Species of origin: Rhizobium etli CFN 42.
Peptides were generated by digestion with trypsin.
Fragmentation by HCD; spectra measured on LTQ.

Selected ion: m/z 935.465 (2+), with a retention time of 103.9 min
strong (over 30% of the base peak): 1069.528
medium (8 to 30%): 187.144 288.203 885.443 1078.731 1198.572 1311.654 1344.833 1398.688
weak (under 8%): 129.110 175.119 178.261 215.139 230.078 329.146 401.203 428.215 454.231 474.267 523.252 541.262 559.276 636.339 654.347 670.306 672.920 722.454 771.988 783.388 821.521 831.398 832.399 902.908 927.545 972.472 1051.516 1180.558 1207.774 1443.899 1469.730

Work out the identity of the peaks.
175.119 is y1; 187.144 is a2; 215.139 is b2; 288.203 is y2; 329.146 is QEA internal; 401.203 is b4; 454.231 is b5-18; 474.267 is y4; 541.262 is b6-18; 559.276 is b6; 654.347 is b7-18; 783.388 is b8-18; 885.443 is y8; 972.472 is y9; 1051.516 is y10-18; 1069.528 is y10; 1180.558 is y11-18; 1198.572 is y11; 1311.654 is y12; 1398.688 is y13; 1469.730 is y14

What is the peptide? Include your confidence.
TIADASLEPSPGQEADIR - 99%

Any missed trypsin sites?
None.